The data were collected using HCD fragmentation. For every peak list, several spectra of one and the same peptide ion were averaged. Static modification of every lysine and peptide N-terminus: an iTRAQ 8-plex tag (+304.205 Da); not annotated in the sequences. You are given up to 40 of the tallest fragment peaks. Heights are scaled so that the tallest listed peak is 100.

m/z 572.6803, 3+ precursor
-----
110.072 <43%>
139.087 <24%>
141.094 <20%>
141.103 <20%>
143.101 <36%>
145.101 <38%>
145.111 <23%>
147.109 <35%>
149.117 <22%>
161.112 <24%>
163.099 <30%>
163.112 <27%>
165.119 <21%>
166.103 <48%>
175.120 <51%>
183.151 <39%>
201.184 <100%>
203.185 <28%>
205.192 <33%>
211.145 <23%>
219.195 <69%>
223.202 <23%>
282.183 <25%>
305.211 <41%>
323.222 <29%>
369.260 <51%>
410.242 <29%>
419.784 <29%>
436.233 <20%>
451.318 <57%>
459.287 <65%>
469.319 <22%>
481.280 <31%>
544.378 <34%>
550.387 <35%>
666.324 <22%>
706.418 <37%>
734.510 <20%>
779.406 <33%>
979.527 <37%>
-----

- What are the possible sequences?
  KTVLTEFNR
Assignment confidence: 0.99

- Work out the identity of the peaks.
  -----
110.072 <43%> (?)
139.087 <24%> (?)
141.094 <20%> (?)
141.103 <20%> (?)
143.101 <36%> (?)
145.101 <38%> (?)
145.111 <23%> (?)
147.109 <35%> (?)
149.117 <22%> (?)
161.112 <24%> (?)
163.099 <30%> (?)
163.112 <27%> (?)
165.119 <21%> (?)
166.103 <48%> (?)
175.120 <51%> (y1)
183.151 <39%> (?)
201.184 <100%> (?)
203.185 <28%> (?)
205.192 <33%> (?)
211.145 <23%> (?)
219.195 <69%> (?)
223.202 <23%> (?)
282.183 <25%> (?)
305.211 <41%> (tag ion)
323.222 <29%> (?)
369.260 <51%> (b1(2+))
410.242 <29%> (?)
419.784 <29%> (b2(2+))
436.233 <20%> (y3)
451.318 <57%> (?)
459.287 <65%> (?)
469.319 <22%> (b3(2+))
481.280 <31%> (?)
544.378 <34%> (?)
550.387 <35%> (?)
666.324 <22%> (y5)
706.418 <37%> (?)
734.510 <20%> (?)
779.406 <33%> (y6)
979.527 <37%> (y8)
-----

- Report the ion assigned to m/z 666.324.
  The peak at m/z 666.324 comes from y5, that is, the last 5 residues (TEFNR), charge 1+.

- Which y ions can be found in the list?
  y1, y3, y5, y6 and y8.

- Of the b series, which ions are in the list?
  b1, b2 and b3.